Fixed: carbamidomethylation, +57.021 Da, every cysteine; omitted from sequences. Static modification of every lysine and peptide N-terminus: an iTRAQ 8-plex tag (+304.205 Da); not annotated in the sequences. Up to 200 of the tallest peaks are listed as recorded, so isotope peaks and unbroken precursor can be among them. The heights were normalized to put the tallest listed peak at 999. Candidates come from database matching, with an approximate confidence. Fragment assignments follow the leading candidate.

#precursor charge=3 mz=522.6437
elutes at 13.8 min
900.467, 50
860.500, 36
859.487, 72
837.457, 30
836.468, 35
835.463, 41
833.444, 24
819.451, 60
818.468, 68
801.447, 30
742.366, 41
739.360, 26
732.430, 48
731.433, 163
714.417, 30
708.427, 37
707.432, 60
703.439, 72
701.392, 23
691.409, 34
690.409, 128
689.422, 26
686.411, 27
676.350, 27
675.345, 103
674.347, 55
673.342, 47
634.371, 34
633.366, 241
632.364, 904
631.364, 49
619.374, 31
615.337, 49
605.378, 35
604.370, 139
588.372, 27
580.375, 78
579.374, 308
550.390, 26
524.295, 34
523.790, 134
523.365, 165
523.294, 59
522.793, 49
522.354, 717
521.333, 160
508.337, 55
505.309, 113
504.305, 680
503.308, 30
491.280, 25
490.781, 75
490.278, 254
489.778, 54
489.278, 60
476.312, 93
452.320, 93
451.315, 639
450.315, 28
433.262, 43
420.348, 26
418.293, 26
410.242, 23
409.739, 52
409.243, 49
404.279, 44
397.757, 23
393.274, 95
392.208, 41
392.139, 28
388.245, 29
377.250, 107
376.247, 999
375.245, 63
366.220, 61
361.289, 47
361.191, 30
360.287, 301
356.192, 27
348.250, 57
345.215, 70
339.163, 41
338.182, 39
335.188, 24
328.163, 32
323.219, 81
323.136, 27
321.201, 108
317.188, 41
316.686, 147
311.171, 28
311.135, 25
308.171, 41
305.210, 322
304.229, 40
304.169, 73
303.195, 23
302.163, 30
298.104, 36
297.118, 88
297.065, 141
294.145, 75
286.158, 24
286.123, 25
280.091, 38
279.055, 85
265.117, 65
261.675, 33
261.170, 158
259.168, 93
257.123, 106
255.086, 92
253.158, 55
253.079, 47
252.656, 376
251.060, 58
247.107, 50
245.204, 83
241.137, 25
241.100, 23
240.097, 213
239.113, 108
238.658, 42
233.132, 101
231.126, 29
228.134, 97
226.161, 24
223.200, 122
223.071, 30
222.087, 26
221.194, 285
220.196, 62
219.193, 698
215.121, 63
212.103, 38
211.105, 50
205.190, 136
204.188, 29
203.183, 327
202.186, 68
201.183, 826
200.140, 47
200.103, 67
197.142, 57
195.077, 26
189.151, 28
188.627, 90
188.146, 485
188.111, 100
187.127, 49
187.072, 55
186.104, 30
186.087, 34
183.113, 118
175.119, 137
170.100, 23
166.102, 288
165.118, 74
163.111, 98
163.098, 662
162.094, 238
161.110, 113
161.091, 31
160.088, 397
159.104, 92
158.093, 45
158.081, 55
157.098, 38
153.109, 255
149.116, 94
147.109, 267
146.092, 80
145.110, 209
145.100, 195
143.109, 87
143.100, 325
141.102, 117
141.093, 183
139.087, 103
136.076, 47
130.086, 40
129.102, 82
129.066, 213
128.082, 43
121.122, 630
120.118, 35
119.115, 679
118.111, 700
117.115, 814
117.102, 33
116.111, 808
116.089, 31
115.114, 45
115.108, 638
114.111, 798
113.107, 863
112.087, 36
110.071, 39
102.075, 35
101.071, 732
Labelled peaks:
mz,ion
101.071,imm Q
102.075,imm Q isotope
113.107,reporter
114.111,reporter
115.108,reporter
115.114,reporter
116.111,reporter
117.102,reporter
117.115,reporter
118.111,reporter
119.115,reporter
120.118,reporter
121.122,reporter
226.161,y1++
257.123,int(QGA)
305.210,whole tag
348.250,a1
356.192,int(QQV)
376.247,b1
377.250,b1 isotope
409.739,y5-NH3++
410.242,y5-NH3++ isotope
451.315,y1
452.320,y1 isotope
476.312,a2
504.305,b2
505.309,b2 isotope
579.374,y3
580.375,y3 isotope
604.370,a3
605.378,a3 isotope
615.337,b3-NH3
632.364,b3
633.366,b3 isotope
634.371,b3 2nd isotope
689.422,y4-H2O
690.409,y4-NH3
691.409,y4-NH3 isotope
703.439,a4
707.432,y4
731.433,b4
732.430,b4 isotope
818.468,y5-NH3
859.487,b5
Possible identities:
1. AQQVQQGAK (firm, 99%)
Elemental formula: C53[13C]14H116N20[15N]2O20 | Precursor error: -3.4 ppm | Intensity explained: 45% | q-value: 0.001 | Protein: Nucleoid-associated protein MAE_23910 (MAE_23910, B0JH61) | Location: 24-32 | Taxon: Microcystis aeruginosa

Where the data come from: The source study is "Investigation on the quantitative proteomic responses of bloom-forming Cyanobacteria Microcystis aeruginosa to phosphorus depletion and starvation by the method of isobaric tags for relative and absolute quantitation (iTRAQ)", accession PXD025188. The sample analysed here came from Microcystis aeruginosa. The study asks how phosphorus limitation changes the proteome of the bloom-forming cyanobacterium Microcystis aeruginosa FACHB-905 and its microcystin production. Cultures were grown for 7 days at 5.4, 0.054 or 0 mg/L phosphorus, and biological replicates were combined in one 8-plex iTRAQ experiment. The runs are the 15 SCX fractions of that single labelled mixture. Protease used: trypsin. Mass spectrometer Q Exactive HF, fragmentation HCD.